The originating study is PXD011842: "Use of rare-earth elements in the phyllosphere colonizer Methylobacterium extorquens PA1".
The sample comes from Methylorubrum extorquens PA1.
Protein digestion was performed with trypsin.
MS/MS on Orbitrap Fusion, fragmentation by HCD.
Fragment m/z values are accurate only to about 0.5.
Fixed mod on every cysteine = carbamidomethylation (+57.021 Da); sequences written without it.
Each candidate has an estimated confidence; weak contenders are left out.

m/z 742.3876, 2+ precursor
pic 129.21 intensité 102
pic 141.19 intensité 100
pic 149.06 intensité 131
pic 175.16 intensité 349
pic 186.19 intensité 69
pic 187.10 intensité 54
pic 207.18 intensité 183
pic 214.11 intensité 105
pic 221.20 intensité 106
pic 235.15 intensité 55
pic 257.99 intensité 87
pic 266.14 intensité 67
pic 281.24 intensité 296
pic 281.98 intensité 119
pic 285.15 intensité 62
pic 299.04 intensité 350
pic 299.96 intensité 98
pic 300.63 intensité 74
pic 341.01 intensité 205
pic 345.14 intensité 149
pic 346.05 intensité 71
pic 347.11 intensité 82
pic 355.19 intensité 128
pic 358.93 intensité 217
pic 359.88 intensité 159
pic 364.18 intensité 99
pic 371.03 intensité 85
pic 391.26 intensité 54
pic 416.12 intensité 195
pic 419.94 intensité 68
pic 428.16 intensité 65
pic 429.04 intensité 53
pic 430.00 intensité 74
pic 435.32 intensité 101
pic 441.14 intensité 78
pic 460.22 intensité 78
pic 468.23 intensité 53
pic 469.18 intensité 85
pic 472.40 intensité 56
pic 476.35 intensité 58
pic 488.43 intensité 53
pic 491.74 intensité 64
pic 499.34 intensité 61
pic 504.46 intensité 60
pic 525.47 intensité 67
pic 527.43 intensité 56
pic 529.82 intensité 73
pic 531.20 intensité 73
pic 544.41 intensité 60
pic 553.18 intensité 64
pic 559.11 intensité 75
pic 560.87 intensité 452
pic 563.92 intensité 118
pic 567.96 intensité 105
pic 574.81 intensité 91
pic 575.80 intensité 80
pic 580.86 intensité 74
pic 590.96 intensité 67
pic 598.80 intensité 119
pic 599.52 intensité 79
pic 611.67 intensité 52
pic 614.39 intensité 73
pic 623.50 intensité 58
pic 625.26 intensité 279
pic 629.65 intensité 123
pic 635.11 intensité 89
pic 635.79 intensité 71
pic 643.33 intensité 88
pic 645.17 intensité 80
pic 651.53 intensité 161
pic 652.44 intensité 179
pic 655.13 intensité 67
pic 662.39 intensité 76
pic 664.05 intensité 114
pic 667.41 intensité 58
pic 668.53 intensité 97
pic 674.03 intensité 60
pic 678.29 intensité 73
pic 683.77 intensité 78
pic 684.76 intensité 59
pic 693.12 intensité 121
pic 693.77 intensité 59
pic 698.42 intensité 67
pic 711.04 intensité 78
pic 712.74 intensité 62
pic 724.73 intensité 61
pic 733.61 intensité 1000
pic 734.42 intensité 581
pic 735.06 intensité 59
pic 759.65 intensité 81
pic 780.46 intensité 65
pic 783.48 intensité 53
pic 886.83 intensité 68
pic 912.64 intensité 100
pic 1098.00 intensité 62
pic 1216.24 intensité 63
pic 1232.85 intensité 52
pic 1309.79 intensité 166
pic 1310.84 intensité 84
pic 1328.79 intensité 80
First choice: AYEAYKGEIAGRR
Conf.: 95%
Mass error: +1.8 ppm
Explained intensity: 26%
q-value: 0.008
Protein's organism: Methylorubrum extorquens
Neutral mass: 1482.761 Da
Order taken from the database: A1-Y2, Y5-G7, I9-R12
Matched peaks: y1 175.16 | y9++ 525.47 | y10++ 560.87 | y11++ 625.26 | b2 235.15 | b3 364.18 | b4 435.32 | b7 783.48 | b8 912.64 | b12 1309.79 | a2 207.18 | parent-H2O++ 733.61 | b12 M+1 1310.84